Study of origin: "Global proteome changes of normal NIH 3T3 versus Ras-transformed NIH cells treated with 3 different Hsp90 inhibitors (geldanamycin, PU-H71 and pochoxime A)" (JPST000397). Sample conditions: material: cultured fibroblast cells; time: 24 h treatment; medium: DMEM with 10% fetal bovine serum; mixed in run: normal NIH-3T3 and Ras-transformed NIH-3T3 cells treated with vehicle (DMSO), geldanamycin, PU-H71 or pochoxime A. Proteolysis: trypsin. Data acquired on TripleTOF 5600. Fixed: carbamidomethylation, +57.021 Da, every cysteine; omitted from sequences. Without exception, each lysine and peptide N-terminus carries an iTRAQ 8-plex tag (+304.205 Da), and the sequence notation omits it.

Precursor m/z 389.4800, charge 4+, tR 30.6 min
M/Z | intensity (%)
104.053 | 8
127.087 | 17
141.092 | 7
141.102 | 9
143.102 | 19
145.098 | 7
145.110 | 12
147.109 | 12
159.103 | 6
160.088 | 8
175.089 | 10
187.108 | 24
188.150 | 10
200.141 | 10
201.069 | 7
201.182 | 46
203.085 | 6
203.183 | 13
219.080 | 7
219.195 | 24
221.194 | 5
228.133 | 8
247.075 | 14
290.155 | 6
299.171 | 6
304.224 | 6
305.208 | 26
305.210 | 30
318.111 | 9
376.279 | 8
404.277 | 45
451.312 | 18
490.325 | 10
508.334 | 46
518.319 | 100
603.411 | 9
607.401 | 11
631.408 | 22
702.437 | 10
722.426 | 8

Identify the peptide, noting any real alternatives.
VNLAMDVGK (confidence 0.99)

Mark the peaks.
mz,ion
104.053,imm. M
228.133,internal-NL
299.171,internal-NLA
305.210,intact tag
318.111,internal-AMD
376.279,a1
404.277,b1
451.312,y1
490.325,a2
508.334,y2
518.319,b2
603.411,a3
607.401,y3
702.437,b4
722.426,y4

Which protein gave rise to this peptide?
Pyruvate kinase PKM (Pkm, P52480), residues 490 to 498.

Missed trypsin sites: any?
None.

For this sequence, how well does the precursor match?
m/z (calc) = 389.4838; error = -9.7 ppm.

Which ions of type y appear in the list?
y1, y2, y3 and y4.